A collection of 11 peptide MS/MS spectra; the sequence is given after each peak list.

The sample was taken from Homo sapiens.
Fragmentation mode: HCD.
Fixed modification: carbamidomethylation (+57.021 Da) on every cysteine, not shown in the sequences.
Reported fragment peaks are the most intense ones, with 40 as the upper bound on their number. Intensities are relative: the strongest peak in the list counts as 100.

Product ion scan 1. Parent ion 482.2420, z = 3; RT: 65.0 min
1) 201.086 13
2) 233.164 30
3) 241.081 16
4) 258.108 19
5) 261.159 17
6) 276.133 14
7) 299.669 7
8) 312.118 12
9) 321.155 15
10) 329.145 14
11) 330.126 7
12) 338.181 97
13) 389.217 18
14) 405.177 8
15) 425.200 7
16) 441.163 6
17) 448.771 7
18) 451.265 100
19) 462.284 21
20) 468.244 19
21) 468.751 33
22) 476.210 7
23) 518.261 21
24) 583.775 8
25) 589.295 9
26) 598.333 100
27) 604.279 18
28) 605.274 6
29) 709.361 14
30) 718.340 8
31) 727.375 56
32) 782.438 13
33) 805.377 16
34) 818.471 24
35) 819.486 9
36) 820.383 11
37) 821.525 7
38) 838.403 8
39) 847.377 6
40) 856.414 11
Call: LFQEAEEFLYR
Probability: 0.99
Competing matches: -
Identified fragments:
1) 201.086 13 int EA
2) 233.164 30 a2
3) 241.081 16 none
4) 258.108 19 int QE
5) 261.159 17 b2
6) 276.133 14 int FQ
7) 299.669 7 y4++
8) 312.118 12 int EAE-H2O
9) 321.155 15 y2-NH3
10) 329.145 14 int QEA
11) 330.126 7 int EAE
12) 338.181 97 y2
13) 389.217 18 b3
14) 405.177 8 int FQE
15) 425.200 7 none
16) 441.163 6 none
17) 448.771 7 none
18) 451.265 100 y3
19) 462.284 21 none
20) 468.244 19 none
21) 468.751 33 none
22) 476.210 7 int FQEA
23) 518.261 21 b4
24) 583.775 8 y9-H2O++
25) 589.295 9 b5
26) 598.333 100 y4
27) 604.279 18 none
28) 605.274 6 none
29) 709.361 14 y5-H2O
30) 718.340 8 b6
31) 727.375 56 y5
32) 782.438 13 none
33) 805.377 16 none
34) 818.471 24 none
35) 819.486 9 none
36) 820.383 11 none
37) 821.525 7 none
38) 838.403 8 y6-H2O
39) 847.377 6 b7
40) 856.414 11 y6

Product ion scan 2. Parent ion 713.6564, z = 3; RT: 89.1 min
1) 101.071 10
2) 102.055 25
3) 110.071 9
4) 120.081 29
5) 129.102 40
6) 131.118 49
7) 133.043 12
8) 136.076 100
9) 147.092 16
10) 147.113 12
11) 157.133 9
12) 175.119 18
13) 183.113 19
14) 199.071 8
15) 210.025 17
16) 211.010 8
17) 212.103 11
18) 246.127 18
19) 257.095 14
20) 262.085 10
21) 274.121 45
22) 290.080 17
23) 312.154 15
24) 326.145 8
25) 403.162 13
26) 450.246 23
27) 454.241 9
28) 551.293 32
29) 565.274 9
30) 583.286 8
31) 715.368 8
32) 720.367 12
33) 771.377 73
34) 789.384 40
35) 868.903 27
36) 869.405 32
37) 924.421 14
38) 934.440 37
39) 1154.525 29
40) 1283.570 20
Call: LCEPNNKEGYYGYTGAFR
Probability: 0.99
Competing matches: -
Identified fragments:
1) 101.071 10 none
2) 102.055 25 immonium E
3) 110.071 9 none
4) 120.081 29 immonium F
5) 129.102 40 none
6) 131.118 49 none
7) 133.043 12 immonium C(cam)
8) 136.076 100 immonium Y
9) 147.092 16 none
10) 147.113 12 none
11) 157.133 9 none
12) 175.119 18 y1
13) 183.113 19 none
14) 199.071 8 none
15) 210.025 17 none
16) 211.010 8 none
17) 212.103 11 int PN
18) 246.127 18 a2
19) 257.095 14 none
20) 262.085 10 int CE-CO
21) 274.121 45 b2
22) 290.080 17 int CE
23) 312.154 15 none
24) 326.145 8 int PNN
25) 403.162 13 b3
26) 450.246 23 y4
27) 454.241 9 int PNNK
28) 551.293 32 y5
29) 565.274 9 none
30) 583.286 8 int PNNKE
31) 715.368 8 none
32) 720.367 12 none
33) 771.377 73 y7
34) 789.384 40 none
35) 868.903 27 y15++
36) 869.405 32 y15++ iso1
37) 924.421 14 y16-H2O++
38) 934.440 37 y8
39) 1154.525 29 y10
40) 1283.570 20 y11

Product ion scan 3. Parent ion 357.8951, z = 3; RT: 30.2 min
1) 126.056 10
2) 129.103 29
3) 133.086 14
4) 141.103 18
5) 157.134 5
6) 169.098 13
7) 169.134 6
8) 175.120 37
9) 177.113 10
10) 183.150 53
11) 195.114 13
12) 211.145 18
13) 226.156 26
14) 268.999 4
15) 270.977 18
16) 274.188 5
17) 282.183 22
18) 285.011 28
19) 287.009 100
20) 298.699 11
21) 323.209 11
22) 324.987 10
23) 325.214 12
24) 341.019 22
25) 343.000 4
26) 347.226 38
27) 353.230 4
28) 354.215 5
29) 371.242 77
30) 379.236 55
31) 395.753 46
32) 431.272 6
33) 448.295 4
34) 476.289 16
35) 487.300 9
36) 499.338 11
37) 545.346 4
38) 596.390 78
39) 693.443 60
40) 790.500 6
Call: PLAPPPKPVR
Probability: 0.99
Competing matches: -
Identified fragments:
1) 126.056 10 none
2) 129.103 29 none
3) 133.086 14 none
4) 141.103 18 int AP-CO
5) 157.134 5 none
6) 169.098 13 int AP
7) 169.134 6 none
8) 175.120 37 y1
9) 177.113 10 none
10) 183.150 53 a2
11) 195.114 13 int PP
12) 211.145 18 b2
13) 226.156 26 int PK
14) 268.999 4 none
15) 270.977 18 none
16) 274.188 5 y2
17) 282.183 22 b3
18) 285.011 28 none
19) 287.009 100 none
20) 298.699 11 y5++
21) 323.209 11 int PPK
22) 324.987 10 none
23) 325.214 12 none
24) 341.019 22 none
25) 343.000 4 none
26) 347.226 38 y6++
27) 353.230 4 y3-H2O
28) 354.215 5 y3-NH3
29) 371.242 77 y3
30) 379.236 55 b4
31) 395.753 46 y7++
32) 431.272 6 y8++
33) 448.295 4 a5
34) 476.289 16 b5
35) 487.300 9 none
36) 499.338 11 y4
37) 545.346 4 none
38) 596.390 78 y5
39) 693.443 60 y6
40) 790.500 6 y7

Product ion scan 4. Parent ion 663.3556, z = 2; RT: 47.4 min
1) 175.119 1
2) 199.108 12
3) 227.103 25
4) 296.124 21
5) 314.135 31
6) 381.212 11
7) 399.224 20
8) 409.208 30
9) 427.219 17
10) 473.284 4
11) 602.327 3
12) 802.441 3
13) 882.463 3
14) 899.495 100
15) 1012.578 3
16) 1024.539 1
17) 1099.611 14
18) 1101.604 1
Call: PESIPSLEALNR
Probability: 0.99
Competing matches: -
Identified fragments:
1) 175.119 1 y1
2) 199.108 12 a2
3) 227.103 25 b2
4) 296.124 21 b3-H2O
5) 314.135 31 b3
6) 381.212 11 none
7) 399.224 20 a4
8) 409.208 30 b4-H2O
9) 427.219 17 b4
10) 473.284 4 y4
11) 602.327 3 y5
12) 802.441 3 y7
13) 882.463 3 y8-NH3
14) 899.495 100 y8
15) 1012.578 3 y9
16) 1024.539 1 none
17) 1099.611 14 y10
18) 1101.604 1 none

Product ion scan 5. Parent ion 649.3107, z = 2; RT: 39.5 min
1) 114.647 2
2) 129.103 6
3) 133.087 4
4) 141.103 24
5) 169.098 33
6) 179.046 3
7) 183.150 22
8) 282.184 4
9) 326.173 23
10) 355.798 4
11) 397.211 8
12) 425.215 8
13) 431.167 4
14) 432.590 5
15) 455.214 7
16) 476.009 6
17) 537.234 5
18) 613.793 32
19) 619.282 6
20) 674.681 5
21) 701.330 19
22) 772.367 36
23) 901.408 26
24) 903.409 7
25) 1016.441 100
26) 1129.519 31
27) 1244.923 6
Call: APIDEAFESYR
Probability: 0.99
Competing matches: -
Identified fragments:
1) 114.647 2 none
2) 129.103 6 none
3) 133.087 4 none
4) 141.103 24 a2
5) 169.098 33 b2
6) 179.046 3 none
7) 183.150 22 none
8) 282.184 4 b3
9) 326.173 23 int PID
10) 355.798 4 none
11) 397.211 8 b4
12) 425.215 8 y3
13) 431.167 4 none
14) 432.590 5 none
15) 455.214 7 int PIDE
16) 476.009 6 none
17) 537.234 5 y4-NH3
18) 613.793 32 y10++
19) 619.282 6 none
20) 674.681 5 none
21) 701.330 19 y5
22) 772.367 36 y6
23) 901.408 26 y7
24) 903.409 7 none
25) 1016.441 100 y8
26) 1129.519 31 y9
27) 1244.923 6 none

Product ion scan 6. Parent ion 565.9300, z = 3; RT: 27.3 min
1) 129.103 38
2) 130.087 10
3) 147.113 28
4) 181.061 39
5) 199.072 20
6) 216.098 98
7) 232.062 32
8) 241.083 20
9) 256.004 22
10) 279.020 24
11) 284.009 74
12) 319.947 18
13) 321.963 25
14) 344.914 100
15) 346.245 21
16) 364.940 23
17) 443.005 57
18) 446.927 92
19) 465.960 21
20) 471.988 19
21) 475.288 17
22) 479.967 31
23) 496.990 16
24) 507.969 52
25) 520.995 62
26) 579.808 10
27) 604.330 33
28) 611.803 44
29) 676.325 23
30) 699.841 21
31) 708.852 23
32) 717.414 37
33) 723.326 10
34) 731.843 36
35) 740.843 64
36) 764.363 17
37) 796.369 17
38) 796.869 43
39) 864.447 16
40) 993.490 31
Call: SQEETQEM[Oxidation]LEEAKK
Probability: 0.99
Competing matches: -
Identified fragments:
1) 129.103 38 y1-H2O
2) 130.087 10 y1-NH3
3) 147.113 28 y1
4) 181.061 39 none
5) 199.072 20 b2-NH3
6) 216.098 98 b2
7) 232.062 32 none
8) 241.083 20 none
9) 256.004 22 none
10) 279.020 24 none
11) 284.009 74 none
12) 319.947 18 none
13) 321.963 25 none
14) 344.914 100 none
15) 346.245 21 y3
16) 364.940 23 none
17) 443.005 57 none
18) 446.927 92 none
19) 465.960 21 none
20) 471.988 19 none
21) 475.288 17 y4
22) 479.967 31 none
23) 496.990 16 none
24) 507.969 52 none
25) 520.995 62 none
26) 579.808 10 none
27) 604.330 33 y5
28) 611.803 44 y10++
29) 676.325 23 y11++
30) 699.841 21 none
31) 708.852 23 none
32) 717.414 37 y6
33) 723.326 10 none
34) 731.843 36 y12-H2O++
35) 740.843 64 y12++
36) 764.363 17 none
37) 796.369 17 none
38) 796.869 43 none
39) 864.447 16 y7
40) 993.490 31 y8

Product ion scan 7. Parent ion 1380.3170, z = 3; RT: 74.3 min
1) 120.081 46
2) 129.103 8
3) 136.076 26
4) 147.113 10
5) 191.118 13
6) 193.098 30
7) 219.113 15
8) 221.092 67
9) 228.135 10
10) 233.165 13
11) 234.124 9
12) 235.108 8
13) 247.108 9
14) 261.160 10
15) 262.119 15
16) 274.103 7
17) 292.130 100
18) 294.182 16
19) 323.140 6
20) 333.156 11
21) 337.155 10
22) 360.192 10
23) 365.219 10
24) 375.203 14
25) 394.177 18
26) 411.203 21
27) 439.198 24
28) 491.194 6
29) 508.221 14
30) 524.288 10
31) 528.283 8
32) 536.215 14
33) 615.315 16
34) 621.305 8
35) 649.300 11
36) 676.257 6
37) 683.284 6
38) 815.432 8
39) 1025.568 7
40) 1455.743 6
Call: GYAFINFASFDASDAAIEAM[Oxidation]NGQYLCNRPITVSYAFK
Probability: 0.90
Competing matches: -
Identified fragments:
1) 120.081 46 immonium F
2) 129.103 8 y1-H2O
3) 136.076 26 immonium Y
4) 147.113 10 y1
5) 191.118 13 int AF-CO
6) 193.098 30 a2
7) 219.113 15 int AF
8) 221.092 67 b2
9) 228.135 10 int IN
10) 233.165 13 int FI-CO
11) 234.124 9 int NF-CO
12) 235.108 8 int YA
13) 247.108 9 none
14) 261.160 10 int FI
15) 262.119 15 int NF
16) 274.103 7 int DAS
17) 292.130 100 b3
18) 294.182 16 y2
19) 323.140 6 none
20) 333.156 11 int NFA
21) 337.155 10 none
22) 360.192 10 none
23) 365.219 10 y3
24) 375.203 14 int FIN
25) 394.177 18 none
26) 411.203 21 a4
27) 439.198 24 b4
28) 491.194 6 none
29) 508.221 14 none
30) 524.288 10 none
31) 528.283 8 y4
32) 536.215 14 none
33) 615.315 16 y5
34) 621.305 8 none
35) 649.300 11 b6-NH3
36) 676.257 6 none
37) 683.284 6 none
38) 815.432 8 y7
39) 1025.568 7 y9
40) 1455.743 6 y12

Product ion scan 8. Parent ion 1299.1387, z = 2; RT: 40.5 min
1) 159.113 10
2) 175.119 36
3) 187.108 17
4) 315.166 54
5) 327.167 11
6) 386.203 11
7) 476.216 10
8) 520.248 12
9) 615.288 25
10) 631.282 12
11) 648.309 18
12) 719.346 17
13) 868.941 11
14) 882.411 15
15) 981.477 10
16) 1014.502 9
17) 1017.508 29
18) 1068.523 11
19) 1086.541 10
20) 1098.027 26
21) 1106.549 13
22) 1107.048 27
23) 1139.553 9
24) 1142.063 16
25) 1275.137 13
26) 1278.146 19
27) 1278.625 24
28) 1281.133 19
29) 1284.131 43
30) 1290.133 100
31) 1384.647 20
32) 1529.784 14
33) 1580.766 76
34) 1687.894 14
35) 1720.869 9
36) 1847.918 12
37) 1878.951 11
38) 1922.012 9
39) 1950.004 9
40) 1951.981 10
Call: SVQAPSYGARPVSSAASVYAGAGGSGSR
Probability: 0.99
Competing matches: -
Identified fragments:
1) 159.113 10 a2
2) 175.119 36 y1
3) 187.108 17 b2
4) 315.166 54 b3
5) 327.167 11 none
6) 386.203 11 b4
7) 476.216 10 int PSYGA
8) 520.248 12 y6
9) 615.288 25 none
10) 631.282 12 y8-NH3
11) 648.309 18 y8
12) 719.346 17 y9
13) 868.941 11 y19++
14) 882.411 15 y10
15) 981.477 10 y11
16) 1014.502 9 y22++
17) 1017.508 29 b10
18) 1068.523 11 y12
19) 1086.541 10 none
20) 1098.027 26 y24-NH3++
21) 1106.549 13 y24++
22) 1107.048 27 y24++ iso1
23) 1139.553 9 y13
24) 1142.063 16 y25++
25) 1275.137 13 none
26) 1278.146 19 none
27) 1278.625 24 none
28) 1281.133 19 none
29) 1284.131 43 none
30) 1290.133 100 prec-H2O++
31) 1384.647 20 y16
32) 1529.784 14 b16
33) 1580.766 76 y18
34) 1687.894 14 none
35) 1720.869 9 none
36) 1847.918 12 y21-NH3
37) 1878.951 11 b19
38) 1922.012 9 none
39) 1950.004 9 b20
40) 1951.981 10 none

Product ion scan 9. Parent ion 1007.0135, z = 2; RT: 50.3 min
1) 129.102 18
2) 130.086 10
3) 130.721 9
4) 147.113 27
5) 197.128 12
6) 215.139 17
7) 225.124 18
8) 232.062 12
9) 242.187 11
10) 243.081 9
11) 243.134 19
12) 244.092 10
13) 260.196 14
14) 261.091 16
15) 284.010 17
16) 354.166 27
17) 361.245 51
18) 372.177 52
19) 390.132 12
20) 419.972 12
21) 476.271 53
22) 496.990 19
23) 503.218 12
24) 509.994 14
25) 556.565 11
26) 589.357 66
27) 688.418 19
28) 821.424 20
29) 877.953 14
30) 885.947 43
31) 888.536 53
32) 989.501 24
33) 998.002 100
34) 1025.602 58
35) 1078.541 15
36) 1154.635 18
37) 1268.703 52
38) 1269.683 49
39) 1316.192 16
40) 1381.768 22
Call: ELEMELNEHSLVIDTLK
Probability: 0.99
Competing matches: -
Identified fragments:
1) 129.102 18 y1-H2O
2) 130.086 10 y1-NH3
3) 130.721 9 none
4) 147.113 27 y1
5) 197.128 12 none
6) 215.139 17 a2
7) 225.124 18 b2-H2O
8) 232.062 12 none
9) 242.187 11 y2-H2O
10) 243.081 9 int EM-H2O
11) 243.134 19 b2
12) 244.092 10 int NE
13) 260.196 14 y2
14) 261.091 16 int EM
15) 284.010 17 none
16) 354.166 27 b3-H2O
17) 361.245 51 y3
18) 372.177 52 b3
19) 390.132 12 int EME
20) 419.972 12 none
21) 476.271 53 y4
22) 496.990 19 none
23) 503.218 12 b4
24) 509.994 14 none
25) 556.565 11 none
26) 589.357 66 y5
27) 688.418 19 y6
28) 821.424 20 y14++
29) 877.953 14 none
30) 885.947 43 y15++
31) 888.536 53 y8
32) 989.501 24 none
33) 998.002 100 prec-H2O++
34) 1025.602 58 y9
35) 1078.541 15 none
36) 1154.635 18 y10
37) 1268.703 52 y11
38) 1269.683 49 none
39) 1316.192 16 none
40) 1381.768 22 y12

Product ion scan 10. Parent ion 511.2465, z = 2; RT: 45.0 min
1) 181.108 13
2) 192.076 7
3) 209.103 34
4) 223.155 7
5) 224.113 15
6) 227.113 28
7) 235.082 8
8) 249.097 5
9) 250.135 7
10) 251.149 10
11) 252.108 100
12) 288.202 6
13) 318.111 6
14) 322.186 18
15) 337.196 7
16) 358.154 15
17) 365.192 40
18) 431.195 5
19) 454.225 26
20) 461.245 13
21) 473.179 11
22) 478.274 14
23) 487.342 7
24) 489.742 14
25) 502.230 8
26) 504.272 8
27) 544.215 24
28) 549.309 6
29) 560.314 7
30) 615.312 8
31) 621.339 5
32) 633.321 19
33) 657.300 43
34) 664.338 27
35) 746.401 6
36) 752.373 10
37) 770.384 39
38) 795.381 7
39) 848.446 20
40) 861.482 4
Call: [Carbamyl]-AHLLADMAH
Probability: 0.99
Competing matches: -
Identified fragments:
1) 181.108 13 none
2) 192.076 7 none
3) 209.103 34 y2-H2O
4) 223.155 7 int HL-CO
5) 224.113 15 a2
6) 227.113 28 y2
7) 235.082 8 none
8) 249.097 5 none
9) 250.135 7 none
10) 251.149 10 int HL
11) 252.108 100 b2
12) 288.202 6 none
13) 318.111 6 int ADM
14) 322.186 18 none
15) 337.196 7 a3
16) 358.154 15 y3
17) 365.192 40 b3
18) 431.195 5 int LADM
19) 454.225 26 y8++
20) 461.245 13 none
21) 473.179 11 y4
22) 478.274 14 b4
23) 487.342 7 none
24) 489.742 14 none
25) 502.230 8 none
26) 504.272 8 none
27) 544.215 24 y5
28) 549.309 6 b5
29) 560.314 7 none
30) 615.312 8 none
31) 621.339 5 none
32) 633.321 19 none
33) 657.300 43 y6
34) 664.338 27 b6
35) 746.401 6 none
36) 752.373 10 y7-H2O
37) 770.384 39 y7
38) 795.381 7 b7
39) 848.446 20 none
40) 861.482 4 none

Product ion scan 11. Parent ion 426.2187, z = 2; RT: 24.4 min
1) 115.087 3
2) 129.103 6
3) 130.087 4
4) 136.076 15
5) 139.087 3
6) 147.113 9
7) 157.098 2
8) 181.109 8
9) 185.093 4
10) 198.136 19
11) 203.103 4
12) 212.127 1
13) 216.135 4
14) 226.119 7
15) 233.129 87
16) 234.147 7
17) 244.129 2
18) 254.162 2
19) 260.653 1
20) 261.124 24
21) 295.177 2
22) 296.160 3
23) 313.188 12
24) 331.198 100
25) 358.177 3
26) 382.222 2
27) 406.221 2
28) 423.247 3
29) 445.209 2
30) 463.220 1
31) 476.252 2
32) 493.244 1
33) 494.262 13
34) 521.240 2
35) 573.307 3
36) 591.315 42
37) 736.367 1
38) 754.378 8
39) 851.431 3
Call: PYPYPSK
Probability: 0.99
Competing matches: -
Identified fragments:
1) 115.087 3 none
2) 129.103 6 y1-H2O
3) 130.087 4 y1-NH3
4) 136.076 15 immonium Y
5) 139.087 3 none
6) 147.113 9 y1
7) 157.098 2 int PS-CO
8) 181.109 8 none
9) 185.093 4 int PS
10) 198.136 19 none
11) 203.103 4 none
12) 212.127 1 none
13) 216.135 4 y2-H2O
14) 226.119 7 none
15) 233.129 87 a2
16) 234.147 7 y2
17) 244.129 2 none
18) 254.162 2 none
19) 260.653 1 none
20) 261.124 24 b2
21) 295.177 2 none
22) 296.160 3 y5++
23) 313.188 12 y3-H2O
24) 331.198 100 y3
25) 358.177 3 b3
26) 382.222 2 none
27) 406.221 2 none
28) 423.247 3 none
29) 445.209 2 int PYPS
30) 463.220 1 none
31) 476.252 2 y4-H2O
32) 493.244 1 a4
33) 494.262 13 y4
34) 521.240 2 b4
35) 573.307 3 y5-H2O
36) 591.315 42 y5
37) 736.367 1 y6-H2O
38) 754.378 8 y6
39) 851.431 3 prec